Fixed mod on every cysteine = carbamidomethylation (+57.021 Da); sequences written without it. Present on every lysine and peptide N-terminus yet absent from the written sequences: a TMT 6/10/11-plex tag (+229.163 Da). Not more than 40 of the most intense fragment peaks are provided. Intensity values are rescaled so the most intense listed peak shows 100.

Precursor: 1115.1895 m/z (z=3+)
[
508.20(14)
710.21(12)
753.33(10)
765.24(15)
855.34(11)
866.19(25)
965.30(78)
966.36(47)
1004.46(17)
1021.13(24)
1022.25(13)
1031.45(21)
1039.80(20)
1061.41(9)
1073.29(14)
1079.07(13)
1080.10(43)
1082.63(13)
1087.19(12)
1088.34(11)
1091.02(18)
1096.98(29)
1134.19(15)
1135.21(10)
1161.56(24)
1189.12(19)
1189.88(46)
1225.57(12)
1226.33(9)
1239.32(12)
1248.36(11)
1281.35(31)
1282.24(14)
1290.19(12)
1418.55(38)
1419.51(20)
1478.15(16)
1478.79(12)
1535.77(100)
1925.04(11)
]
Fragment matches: 765.24 is y6, 710.21 is y11^2, 1189.88 is y20^2, 1239.32 is y21^2 +V, 1418.55 is y25^2, 508.20 is b2 +YD, 866.19 is b6, 965.30 is b7 +V, 1248.36 is b10 +PGE, 1031.45 is b17^2, 1161.56 is b19^2 +FI, 1225.57 is b20^2 +Q, 1290.19 is b21^2 +Q[+0.9840], 1478.15 is b24^2 +CTD, 1535.77 is b25^2 +D, 753.33 is b5 or b13^2, 1039.80 is y17-NH3^2 or y17-H2O^2, 1281.35 is b21-H2O^2 or b21-NH3^2, 966.36 is b7 M+1
Best hit: YDGSTIVPGEQGAEYQHFIQQ[+0.9840]CTDDVR
Certainty: about even, 55%
Competing matches: YDGSTIVPGEQGAEYQHFIQQCTDDVR as its M+1 isotope - less likely, 30%; YDGSTIVPGEQGAEYQHFIQ[+0.9840]QCTDDVR - less likely, 10%
Protein match: Coactosin-like protein (COTL1, Q14019)
Position in protein: 31-57
Measured neutral mass: 3342.547 Da

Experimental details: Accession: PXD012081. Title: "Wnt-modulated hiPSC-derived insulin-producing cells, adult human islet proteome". Taxonomy: Homo sapiens. Protein cleavage by trypsin. MS instrument: Orbitrap Fusion | fragmentation: CID. The fragment scans are low resolution (about ±0.5 m/z).